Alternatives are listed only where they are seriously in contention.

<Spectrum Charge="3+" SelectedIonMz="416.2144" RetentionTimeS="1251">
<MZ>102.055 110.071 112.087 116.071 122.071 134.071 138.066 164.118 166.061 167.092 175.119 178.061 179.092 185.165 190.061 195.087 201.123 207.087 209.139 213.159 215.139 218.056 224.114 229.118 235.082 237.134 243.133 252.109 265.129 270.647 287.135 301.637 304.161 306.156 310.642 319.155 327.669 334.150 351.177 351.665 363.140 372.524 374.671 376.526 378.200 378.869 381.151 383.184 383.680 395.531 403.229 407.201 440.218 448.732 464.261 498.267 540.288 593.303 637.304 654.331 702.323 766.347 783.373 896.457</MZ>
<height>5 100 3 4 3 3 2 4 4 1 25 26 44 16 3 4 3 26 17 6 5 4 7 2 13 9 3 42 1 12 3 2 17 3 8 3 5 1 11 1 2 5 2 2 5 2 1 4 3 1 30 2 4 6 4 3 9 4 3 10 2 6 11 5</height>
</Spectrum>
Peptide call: [+57.0215]-GHVLENHVER (very weak); GH[+57.0215]VLENHVER (very weak)
The doubt is over which residue is modified.
Measured neutral mass: 1245.621 Da
Annotation (first sequence):
mz,ion
175.119,y1
304.161,y2
403.229,y3
540.288,y4
270.647,y4++
654.331,y5
327.669,y5++
783.373,y6
896.457,y7
448.732,y7++
498.267,y8++
378.200,y9+++
252.109,b2
351.177,b3
464.261,b4
593.303,b5
287.135,y2-NH3
637.304,y5-NH3
319.155,y5-NH3++
766.347,y6-NH3
383.184,y6-H2O++
383.680,y6-NH3++
440.218,y7-NH3++
224.114,a2
185.165,internal VL-CO
201.123,internal VE-CO
209.139,internal HV-CO
213.159,internal VL
215.139,internal LE-CO
229.118,internal VE
237.134,internal HV
243.133,internal LE
363.140,internal ENH-H2O
381.151,internal ENH
102.055,Imm-E
110.071,Imm-H
112.087,Imm-R-NH3

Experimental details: The sample was prepared from Mus musculus. Sample details: strain: CD1; material: plasma; extract: heparin-bound fraction; health: normal pancreas. Proteolysis was carried out with trypsin. MS instrument: Q Exactive.